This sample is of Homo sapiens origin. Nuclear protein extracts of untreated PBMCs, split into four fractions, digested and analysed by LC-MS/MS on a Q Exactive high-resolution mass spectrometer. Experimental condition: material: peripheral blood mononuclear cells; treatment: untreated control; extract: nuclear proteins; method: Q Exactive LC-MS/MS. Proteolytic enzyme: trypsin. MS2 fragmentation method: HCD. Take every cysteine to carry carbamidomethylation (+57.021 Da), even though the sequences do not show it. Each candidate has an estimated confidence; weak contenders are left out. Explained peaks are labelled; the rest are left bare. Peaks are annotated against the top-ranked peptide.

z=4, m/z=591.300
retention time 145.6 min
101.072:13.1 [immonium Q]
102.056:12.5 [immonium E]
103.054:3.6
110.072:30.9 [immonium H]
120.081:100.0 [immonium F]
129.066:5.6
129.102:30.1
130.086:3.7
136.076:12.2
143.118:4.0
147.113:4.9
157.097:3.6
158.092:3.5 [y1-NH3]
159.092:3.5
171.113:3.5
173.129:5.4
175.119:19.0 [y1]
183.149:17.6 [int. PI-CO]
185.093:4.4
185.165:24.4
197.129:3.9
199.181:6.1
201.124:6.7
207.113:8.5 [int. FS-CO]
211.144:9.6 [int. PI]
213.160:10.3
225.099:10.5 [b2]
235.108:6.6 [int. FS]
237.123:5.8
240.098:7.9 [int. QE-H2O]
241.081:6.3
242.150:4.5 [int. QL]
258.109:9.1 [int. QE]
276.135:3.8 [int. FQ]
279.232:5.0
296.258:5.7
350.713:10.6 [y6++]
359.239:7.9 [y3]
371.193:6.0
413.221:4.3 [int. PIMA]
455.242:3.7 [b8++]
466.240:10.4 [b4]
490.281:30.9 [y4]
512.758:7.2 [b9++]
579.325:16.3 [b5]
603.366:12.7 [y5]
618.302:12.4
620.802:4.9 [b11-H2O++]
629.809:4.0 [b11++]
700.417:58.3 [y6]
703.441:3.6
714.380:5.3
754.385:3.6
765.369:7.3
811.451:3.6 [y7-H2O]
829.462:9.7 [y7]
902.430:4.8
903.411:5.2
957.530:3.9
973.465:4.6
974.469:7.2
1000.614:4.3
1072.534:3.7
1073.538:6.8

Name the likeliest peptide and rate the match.
HSQLLKDSDFSFQEPIMALR
Reliability: 99%
Competing matches: none

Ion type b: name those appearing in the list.
b2, b4, b5, b8, b9 and b11.